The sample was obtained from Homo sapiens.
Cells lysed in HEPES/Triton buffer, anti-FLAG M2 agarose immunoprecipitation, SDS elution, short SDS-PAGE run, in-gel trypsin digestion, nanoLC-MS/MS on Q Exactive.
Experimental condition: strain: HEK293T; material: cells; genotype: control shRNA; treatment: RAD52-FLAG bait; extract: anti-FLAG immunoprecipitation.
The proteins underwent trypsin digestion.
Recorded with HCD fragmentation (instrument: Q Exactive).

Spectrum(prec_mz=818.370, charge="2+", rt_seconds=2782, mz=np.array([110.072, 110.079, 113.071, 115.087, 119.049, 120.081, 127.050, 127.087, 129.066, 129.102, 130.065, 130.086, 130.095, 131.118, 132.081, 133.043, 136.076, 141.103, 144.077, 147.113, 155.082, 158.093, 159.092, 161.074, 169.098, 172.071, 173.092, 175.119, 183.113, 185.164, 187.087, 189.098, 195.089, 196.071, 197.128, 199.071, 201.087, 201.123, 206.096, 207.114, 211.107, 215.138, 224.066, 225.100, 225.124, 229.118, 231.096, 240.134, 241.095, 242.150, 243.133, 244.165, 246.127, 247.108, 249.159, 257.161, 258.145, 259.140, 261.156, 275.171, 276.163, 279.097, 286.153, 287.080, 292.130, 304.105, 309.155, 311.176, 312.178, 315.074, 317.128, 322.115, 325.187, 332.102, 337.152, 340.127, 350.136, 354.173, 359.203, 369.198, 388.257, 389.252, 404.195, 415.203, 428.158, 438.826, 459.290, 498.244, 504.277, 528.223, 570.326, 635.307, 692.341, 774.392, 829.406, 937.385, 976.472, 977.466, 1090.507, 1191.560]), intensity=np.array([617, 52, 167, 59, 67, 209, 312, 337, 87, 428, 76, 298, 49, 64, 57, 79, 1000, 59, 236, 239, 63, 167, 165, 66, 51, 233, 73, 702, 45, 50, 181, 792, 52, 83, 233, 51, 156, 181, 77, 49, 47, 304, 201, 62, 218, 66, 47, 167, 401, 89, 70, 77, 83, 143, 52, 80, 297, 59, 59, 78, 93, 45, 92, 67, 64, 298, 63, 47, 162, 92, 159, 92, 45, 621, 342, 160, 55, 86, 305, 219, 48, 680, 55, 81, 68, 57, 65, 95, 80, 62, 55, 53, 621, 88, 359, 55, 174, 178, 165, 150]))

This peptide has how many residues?
13 residues in total.

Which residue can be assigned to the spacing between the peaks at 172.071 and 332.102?
Taking the difference yields 160.031, in agreement with cysteine (C) with carbamidomethylation, residue mass 160.031.

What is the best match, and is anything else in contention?
(+57.02)-NC(+57.02)LTNFHGMDLTR, probability 0.90

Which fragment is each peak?
110.072 imm(H); 120.081 imm(F); 133.043 imm(C(cam)); 144.077 a1; 158.093 y1-NH3; 172.071 b1; 175.119 y1; 259.140 y2-NH3; 276.163 y2; 304.105 a2; 315.074 b2-NH3; 332.102 b2; 389.252 y3; 415.203 y7++; 428.158 b3-NH3; 504.277 y4; 528.223 b4-H2O; 692.341 y6; 829.406 y7; 976.472 y8; 1090.507 y9; 1191.560 y10